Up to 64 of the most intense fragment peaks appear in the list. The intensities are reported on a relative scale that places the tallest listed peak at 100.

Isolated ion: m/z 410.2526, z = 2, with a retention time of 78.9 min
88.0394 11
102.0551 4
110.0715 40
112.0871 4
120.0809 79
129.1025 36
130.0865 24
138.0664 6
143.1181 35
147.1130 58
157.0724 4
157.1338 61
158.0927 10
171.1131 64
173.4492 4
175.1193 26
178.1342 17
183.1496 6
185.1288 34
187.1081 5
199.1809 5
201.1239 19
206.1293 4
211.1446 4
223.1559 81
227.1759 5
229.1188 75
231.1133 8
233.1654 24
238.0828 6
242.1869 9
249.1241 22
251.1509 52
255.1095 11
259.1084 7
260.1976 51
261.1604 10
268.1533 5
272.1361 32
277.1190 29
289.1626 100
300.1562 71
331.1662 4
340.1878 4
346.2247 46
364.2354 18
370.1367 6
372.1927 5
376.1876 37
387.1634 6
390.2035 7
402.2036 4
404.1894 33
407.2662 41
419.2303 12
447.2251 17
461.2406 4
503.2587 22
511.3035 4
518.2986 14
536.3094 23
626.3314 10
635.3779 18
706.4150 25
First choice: IAVEFLK
Confidence: 99%
Other candidates: none found
Elemental formula: C40H66N8O10; Calculated monoisotopic mass: 818.4902 Da; Precursor mass error: +0.6 ppm; Explained intensity: 41%; Cleavages seen: 6 of 6; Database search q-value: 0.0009; From protein: Galactokinase (galK, Q8RHD0); Residues: 284-290; Protein's organism: Fusobacterium nucleatum; Measured neutral mass: 818.491 Da; Stretches of unproven order: none
Peak identities: imm. E 102.06; imm. F 120.08; y1-H2O 129.10; y1-NH3 130.09; y1 147.11; a2 157.13; b2 185.13; y2-H2O 242.19; y2 260.20; internal-AVE 300.16; internal-EFL-H2O 372.19; internal-VEF 376.19; internal-EFL 390.20; y3 407.27; internal-AVEF 447.23; y4-H2O 518.30; y4 536.31; y5 635.38; y6 706.42
Likely interfering peptide: HILFDVVDNR [z=3] - y1 175.12; b2 251.15; y2 289.16; b3 364.24; y3 404.19; y4 503.26; b4 511.30; b5 626.33

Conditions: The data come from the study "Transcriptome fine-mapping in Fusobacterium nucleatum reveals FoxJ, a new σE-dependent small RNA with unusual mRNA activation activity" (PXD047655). The specimen is from Fusobacterium nucleatum subsp. nucleatum ATCC 23726. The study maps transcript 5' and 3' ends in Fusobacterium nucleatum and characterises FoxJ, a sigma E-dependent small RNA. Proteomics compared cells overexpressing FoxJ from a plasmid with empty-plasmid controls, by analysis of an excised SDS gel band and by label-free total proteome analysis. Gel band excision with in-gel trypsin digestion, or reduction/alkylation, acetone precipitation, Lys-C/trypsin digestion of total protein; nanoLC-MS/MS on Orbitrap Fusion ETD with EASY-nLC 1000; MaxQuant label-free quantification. Conditions of this sample: strain: ATCC 23726; material: cells; genome: NZ_CP028109.1. Protease for the digest: trypsin. MS instrument: Orbitrap Fusion | fragmentation: HCD.